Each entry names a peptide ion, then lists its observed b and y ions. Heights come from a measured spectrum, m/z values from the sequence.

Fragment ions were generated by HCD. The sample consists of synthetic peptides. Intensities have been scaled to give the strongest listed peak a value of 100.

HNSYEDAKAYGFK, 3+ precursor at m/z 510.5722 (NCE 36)
147.1128(49) y(1);
252.1091(69) b(2);
294.1812(22) y(2);
339.1411(19) b(3);
351.2027(35) y(3);
357.2027(10) y(6)^2;
392.7213(19) y(7)^2;
450.2347(3) y(8)^2;
502.2045(19) b(4);
508.7253(5) b(9)^2;
514.2660(47) y(4);
585.3031(100) y(5);
596.2877(5) y(10)^2;
631.2471(16) b(5);
639.8037(5) y(11)^2;
713.3981(24) y(6);
746.2740(41) b(6);
784.4352(14) y(7);
817.3111(19) b(7);
899.4622(15) y(8);
1028.5048(12) y(9);
1191.5681(4) y(10)

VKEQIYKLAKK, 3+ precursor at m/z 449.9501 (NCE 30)
147.1128(25) y(1);
228.1707(10) b(2);
275.2078(10) y(2);
294.2156(4) y(5)^2;
346.2449(11) y(3);
357.2133(4) b(3);
375.7473(5) y(6)^2;
432.2893(4) y(7)^2;
459.3289(25) y(4);
485.2718(5) b(4);
496.3186(8) y(8)^2;
560.8398(74) y(9)^2;
587.4239(16) y(5);
598.3559(10) b(5);
601.3688(6) b(10)^2;
624.8873(100) y(10)^2;
750.4872(18) y(6);
761.4192(3) b(6);
863.5713(12) y(7);
991.6299(2) y(8);
1002.5983(2) b(8);
1073.6354(3) b(9);
1120.6725(4) y(9)

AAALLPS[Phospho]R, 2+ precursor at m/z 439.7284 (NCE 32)
143.0815(98) b(2);
175.1190(33) y(1);
214.1186(100) b(3);
276.6307(5) y(4)^2;
327.2027(27) b(4);
342.1173(4) y(2);
439.1701(13) y(3);
440.2867(27) b(5);
552.2542(22) y(4);
665.3382(10) y(5);
736.3753(10) y(6)

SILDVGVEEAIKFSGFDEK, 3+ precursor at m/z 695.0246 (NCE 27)
147.1128(2) y(1);
201.1234(32) b(2);
276.1554(9) y(2);
314.2074(5) b(3);
391.1823(1) y(3);
429.2344(8) b(4);
528.3028(2) b(5);
571.2980(1) y(10)^2;
595.2722(3) y(5);
635.8193(2) y(11)^2;
682.3043(5) y(6);
700.3406(8) y(12)^2;
749.8748(5) y(13)^2;
778.3856(46) y(14)^2;
827.9198(25) y(15)^2;
829.3727(6) y(7);
885.4332(45) y(16)^2;
941.9753(87) y(17)^2;
942.4778(100) b(9);
957.4677(7) y(8);
1070.5516(4) y(9);
1141.5887(3) y(10);
1270.6313(3) y(11);
1399.6740(4) y(12)

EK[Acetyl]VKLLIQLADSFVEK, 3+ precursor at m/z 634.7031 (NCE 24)
147.1128(2) y(1);
276.1554(5) y(2);
300.1554(4) b(2);
398.1978(5) y(7)^2;
433.7891(7) b(7)^2;
454.7398(7) y(8)^2;
497.8184(44) b(8)^2;
518.7691(13) y(9)^2;
522.2922(7) y(4);
554.3604(22) b(9)^2;
575.3112(5) y(10)^2;
609.3243(15) y(5);
690.9085(4) b(12)^2;
724.3512(61) y(6);
752.4427(16) y(13)^2;
753.4869(24) b(6);
795.3883(100) y(7);
801.9769(37) y(14)^2;
866.5710(18) b(7);
908.4724(77) y(8);
994.6295(13) b(8);
1036.5310(30) y(9)